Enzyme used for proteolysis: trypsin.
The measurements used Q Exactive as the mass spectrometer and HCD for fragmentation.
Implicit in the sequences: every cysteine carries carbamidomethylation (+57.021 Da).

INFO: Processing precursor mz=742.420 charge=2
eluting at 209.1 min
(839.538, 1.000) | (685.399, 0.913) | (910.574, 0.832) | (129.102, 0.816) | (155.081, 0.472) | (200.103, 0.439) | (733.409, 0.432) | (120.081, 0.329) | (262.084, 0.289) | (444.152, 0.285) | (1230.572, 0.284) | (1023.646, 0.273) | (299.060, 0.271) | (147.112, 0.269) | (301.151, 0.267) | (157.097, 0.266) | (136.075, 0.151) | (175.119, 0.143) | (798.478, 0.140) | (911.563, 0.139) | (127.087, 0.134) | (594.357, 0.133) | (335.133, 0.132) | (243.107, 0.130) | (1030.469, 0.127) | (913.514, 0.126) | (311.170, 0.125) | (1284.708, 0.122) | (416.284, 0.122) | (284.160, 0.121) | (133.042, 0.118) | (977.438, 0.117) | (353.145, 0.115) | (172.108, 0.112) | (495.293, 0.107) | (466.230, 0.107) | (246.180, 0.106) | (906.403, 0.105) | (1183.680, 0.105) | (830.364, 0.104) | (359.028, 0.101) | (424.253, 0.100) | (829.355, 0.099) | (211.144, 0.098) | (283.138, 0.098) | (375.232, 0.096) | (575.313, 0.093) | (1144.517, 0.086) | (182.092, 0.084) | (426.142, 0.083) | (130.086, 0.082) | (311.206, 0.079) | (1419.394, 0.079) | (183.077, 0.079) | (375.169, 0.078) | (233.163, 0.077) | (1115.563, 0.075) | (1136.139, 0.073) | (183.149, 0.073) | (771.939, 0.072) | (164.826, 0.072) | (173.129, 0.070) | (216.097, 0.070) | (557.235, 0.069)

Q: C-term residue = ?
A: K = lysine.

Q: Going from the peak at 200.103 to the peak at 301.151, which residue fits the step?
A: The interval measures 101.048 and matches threonine (T), residue mass 101.048.

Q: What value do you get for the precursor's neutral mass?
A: Take the m/z, subtract 1.00728, multiply what remains by 2, and you get 1482.825 Da.

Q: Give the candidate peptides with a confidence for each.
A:
1. QATCIAPVNIAVVK [99%]

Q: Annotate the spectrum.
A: y(1)-H2O at 129.102, y(1)-NH3 at 130.086, C(cam) immonium at 133.042, y(1) at 147.112, a(2) at 172.108, b(2)-H2O at 182.092, b(2)-NH3 at 183.077, b(2) at 200.103, y(2) at 246.180, b(3)-H2O at 283.138, b(3) at 301.151, int PVN at 311.170, int TCI at 375.169, y(4) at 416.284, int PVNI at 424.253, b(4)-NH3 at 444.152, int PVNIA at 495.293, b(5)-NH3 at 557.235, int PVNIAV at 594.357, p-H2O(2+) at 733.409, y(8) at 839.538, y(9) at 910.574, y(10) at 1023.646, y(11) at 1183.680, y(12) at 1284.708

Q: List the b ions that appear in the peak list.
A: b2 and b3.

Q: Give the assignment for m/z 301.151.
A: m/z: 301.151 | Ion: b(3) | Description: the first 3 residues (QAT), charge 1+

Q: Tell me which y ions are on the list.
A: y1, y2, y4, y8, y9, y10, y11 and y12.

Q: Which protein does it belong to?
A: Diphosphomevalonate decarboxylase (TRIADDRAFT_55561, B3RV83, Trichoplax adhaerens), residues 6 to 19.